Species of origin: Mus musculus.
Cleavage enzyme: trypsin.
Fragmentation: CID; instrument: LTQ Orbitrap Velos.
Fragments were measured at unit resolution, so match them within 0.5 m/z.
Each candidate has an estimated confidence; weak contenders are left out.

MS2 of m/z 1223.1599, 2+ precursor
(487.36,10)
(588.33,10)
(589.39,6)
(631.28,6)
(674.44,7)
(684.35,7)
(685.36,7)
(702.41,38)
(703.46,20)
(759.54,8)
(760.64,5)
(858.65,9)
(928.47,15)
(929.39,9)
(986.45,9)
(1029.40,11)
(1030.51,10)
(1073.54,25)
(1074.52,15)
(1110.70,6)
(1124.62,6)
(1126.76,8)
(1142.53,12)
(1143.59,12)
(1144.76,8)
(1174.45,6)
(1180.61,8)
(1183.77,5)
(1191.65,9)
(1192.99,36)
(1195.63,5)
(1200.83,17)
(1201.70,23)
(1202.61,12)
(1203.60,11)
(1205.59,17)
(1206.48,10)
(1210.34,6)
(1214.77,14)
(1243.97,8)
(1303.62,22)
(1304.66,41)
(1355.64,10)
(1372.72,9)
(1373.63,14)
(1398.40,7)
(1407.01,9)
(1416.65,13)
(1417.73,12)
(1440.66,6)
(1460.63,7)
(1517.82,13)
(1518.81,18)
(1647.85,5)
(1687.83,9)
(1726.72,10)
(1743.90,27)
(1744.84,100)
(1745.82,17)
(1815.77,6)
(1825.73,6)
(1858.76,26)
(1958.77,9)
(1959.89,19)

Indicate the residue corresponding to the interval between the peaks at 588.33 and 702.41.
The step is 114.08; asparagine (N) has residue mass 114.04 and matches it.

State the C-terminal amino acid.
Arginine, R.

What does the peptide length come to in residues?
19 amino acid residues.

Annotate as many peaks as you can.
y5 631.28, y7 +VQ 858.65, y8 +Q 986.45, y9 +S 1073.54, y10 +E 1202.61, y11 +T 1303.62, y12 +L 1416.65, y13 +T 1517.82, y15 +PE 1743.90, b2 +(tmt)-AW 487.36, b3 +T 588.33, b4 +N 702.41, b6 +PE 928.47, b7 +T 1029.40, b8 +L 1142.53, b10 +TE 1372.72, b4-H2O 684.35, b8-H2O 1124.62, b10-NH3 1355.64, a4 674.44, b4+i 703.46, b6+i 929.39, y9+i 1074.52, y10+i 1203.60, y12+i 1417.73

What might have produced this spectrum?
(tmt)-AWTNPETLTESQVQVFLPR
Chance of being right: 99%